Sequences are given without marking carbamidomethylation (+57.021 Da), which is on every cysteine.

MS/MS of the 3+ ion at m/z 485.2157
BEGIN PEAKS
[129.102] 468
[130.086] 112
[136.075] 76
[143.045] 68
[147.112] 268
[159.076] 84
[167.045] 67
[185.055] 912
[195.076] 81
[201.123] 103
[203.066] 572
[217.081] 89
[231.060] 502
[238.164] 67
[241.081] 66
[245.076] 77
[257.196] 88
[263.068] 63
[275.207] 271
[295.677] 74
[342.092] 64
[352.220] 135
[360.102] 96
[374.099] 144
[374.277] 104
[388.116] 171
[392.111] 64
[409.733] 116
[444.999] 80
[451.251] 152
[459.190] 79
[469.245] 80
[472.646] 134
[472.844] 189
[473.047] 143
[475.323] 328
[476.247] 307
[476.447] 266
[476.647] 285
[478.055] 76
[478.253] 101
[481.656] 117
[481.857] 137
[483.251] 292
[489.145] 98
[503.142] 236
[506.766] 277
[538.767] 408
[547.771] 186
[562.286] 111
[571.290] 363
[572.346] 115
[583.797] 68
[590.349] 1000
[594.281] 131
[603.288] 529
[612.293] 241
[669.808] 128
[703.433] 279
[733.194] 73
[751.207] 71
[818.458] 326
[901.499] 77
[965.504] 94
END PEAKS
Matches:
  DDEEM(+15.99)DIDTVKK (confidence 99%)
Formula: C58H96N14O27S; Precursor mass error: -2.6 ppm; Share of listed intensity explained: 61%; Bond coverage: 11 of 11; Source protein: Snurportin-1 (SNUPN, O95149); Location: 82-93; Species: Homo sapiens; Measured neutral mass: 1452.625 Da; Order not shown by the fragments: none
What each peak is: y1 147.11, y2 275.21, y3 374.28, y4 475.32, y4²⁺ 238.16, y5 590.35, y5²⁺ 295.68, y6 703.43, y6²⁺ 352.22, y7 818.46, y7²⁺ 409.73, y8²⁺ 483.25, y9²⁺ 547.77, y10²⁺ 612.29, y11²⁺ 669.81, b2 231.06, b3 360.10, b4 489.15, b6 751.21, y1-H2O 129.10, y1-NH3 130.09, y2-H2O 257.20, y8-CH4SO 901.50, y8-CH4SO²⁺ 451.25, y9-H2O²⁺ 538.77, y10-H2O²⁺ 603.29, b3-H2O 342.09, b6-H2O 733.19, a2 203.07, internal TV 201.12, internal DT 217.08, internal DE 245.08, internal M(+15.99)D 263.07, internal EM(+15.99)D-H2O 374.10, internal EM(+15.99)D 392.11

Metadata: organism=Homo sapiens. The protein sample was treated with trypsin for digestion. Fragmentation: HCD.